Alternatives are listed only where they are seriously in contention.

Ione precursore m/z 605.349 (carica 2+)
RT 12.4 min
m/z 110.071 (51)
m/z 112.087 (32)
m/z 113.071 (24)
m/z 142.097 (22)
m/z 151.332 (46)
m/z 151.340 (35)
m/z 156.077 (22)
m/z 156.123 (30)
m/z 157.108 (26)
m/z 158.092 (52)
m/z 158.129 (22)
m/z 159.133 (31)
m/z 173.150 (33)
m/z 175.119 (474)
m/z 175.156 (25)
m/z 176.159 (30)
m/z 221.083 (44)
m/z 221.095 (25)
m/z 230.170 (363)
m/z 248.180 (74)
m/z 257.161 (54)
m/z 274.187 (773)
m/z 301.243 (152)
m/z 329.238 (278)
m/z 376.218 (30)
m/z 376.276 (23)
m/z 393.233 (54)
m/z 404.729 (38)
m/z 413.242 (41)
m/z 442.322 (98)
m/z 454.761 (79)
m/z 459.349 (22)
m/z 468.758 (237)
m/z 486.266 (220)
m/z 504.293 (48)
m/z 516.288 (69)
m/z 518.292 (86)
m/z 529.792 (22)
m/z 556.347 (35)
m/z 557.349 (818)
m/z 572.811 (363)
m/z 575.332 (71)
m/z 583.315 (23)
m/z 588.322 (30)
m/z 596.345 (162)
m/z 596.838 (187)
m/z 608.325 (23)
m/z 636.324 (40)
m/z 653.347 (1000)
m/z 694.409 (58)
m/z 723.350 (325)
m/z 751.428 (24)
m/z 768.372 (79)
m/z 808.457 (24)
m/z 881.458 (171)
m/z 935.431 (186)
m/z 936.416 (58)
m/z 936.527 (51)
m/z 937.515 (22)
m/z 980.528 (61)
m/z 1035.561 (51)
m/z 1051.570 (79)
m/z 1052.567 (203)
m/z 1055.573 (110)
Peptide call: (tmt)-VLDHGGQVR
Reliability: firm
Formula: C49[13C]4H89N16[15N]O15
Share of listed intensity explained: 67%
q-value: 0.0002
Order not shown by the fragments: none
Fragment matches: 653.347 is y6; 557.349 is b3; 274.187 is y2; 175.119 is y1; 230.170 is tag ion; 329.238 is b1; 468.758 is b7++; 596.838 is parent-NH3++; 881.458 is y8; 596.345 is parent-H2O++; 301.243 is a1; 442.322 is b2; 518.292 is b8++; 768.372 is y7; 516.288 is y5; 694.409 is b4; 257.161 is y2-NH3; 158.092 is y1-NH3; 110.071 is Imm-H; 636.324 is y6-NH3; 404.729 is b6++; 112.087 is Imm-R-NH3; 376.218 is b5++; 157.108 is y1-H2O; 751.428 is b5; 808.457 is b6

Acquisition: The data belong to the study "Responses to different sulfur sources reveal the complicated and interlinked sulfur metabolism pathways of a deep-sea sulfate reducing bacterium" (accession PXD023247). Species sampled: Oceanidesulfovibrio marinus. Experimental condition: run type: fraction series; strain: CS1; material: cells. Peptides were generated by digestion with trypsin. Setup: Q Exactive Plus, HCD.